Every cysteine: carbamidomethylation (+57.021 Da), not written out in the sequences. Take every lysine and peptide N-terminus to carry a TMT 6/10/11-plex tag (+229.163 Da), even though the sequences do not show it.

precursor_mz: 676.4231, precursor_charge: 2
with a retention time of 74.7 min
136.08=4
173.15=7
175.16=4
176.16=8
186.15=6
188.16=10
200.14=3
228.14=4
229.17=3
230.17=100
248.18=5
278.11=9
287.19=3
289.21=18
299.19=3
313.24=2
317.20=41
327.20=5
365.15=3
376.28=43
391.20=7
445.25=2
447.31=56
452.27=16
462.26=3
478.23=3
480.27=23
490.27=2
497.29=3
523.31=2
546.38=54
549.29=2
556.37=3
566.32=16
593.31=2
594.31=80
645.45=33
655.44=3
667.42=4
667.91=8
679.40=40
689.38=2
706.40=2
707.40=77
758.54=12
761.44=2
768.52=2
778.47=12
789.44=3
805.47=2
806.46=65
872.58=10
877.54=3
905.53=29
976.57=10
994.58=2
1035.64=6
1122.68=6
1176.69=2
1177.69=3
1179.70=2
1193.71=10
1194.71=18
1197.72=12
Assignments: [(136.08, "immonium Y"), (200.14, "int NL-CO"), (228.14, "int NL"), (230.17, "whole tag"), (278.11, "int YN"), (289.21, "a1"), (317.20, "b1"), (327.20, "int NLV"), (376.28, "y1"), (391.20, "int YNL"), (447.31, "y2"), (452.27, "a2"), (462.26, "b2-H2O"), (480.27, "b2"), (490.27, "int YNLV"), (546.38, "y3"), (566.32, "a3"), (594.31, "b3"), (645.45, "y4"), (667.42, "parent-H2O++"), (667.91, "parent-NH3++"), (679.40, "a4"), (689.38, "b4-H2O"), (707.40, "b4"), (758.54, "y5"), (778.47, "a5"), (789.44, "b5-NH3"), (806.46, "b5"), (872.58, "y6"), (877.54, "a6"), (905.53, "b6"), (976.57, "b7"), (1035.64, "y7")]
Sequences that fit: {"SYNLVVAK": "99%"}
Theoretical neutral mass: 1350.8277 Da
Precursor error: +2.9 ppm
Share of listed intensity explained: 86%
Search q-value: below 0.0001
Protein: Band 4.1-like protein 2 (Epb41l2, O70318)
Species: Mus musculus
Precursor neutral mass: 1350.832 Da
Order not fixed by the main ion series: none

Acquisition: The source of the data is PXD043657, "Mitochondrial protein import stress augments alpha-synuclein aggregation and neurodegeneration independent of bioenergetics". This sample is of Mus musculus origin. Sample conditions: material: spinal cord, Triton X-100 insoluble fraction; extract: 0.5% Triton X-100 insoluble fraction. Digestion was done with trypsin. The instrument was Orbitrap Fusion Lumos.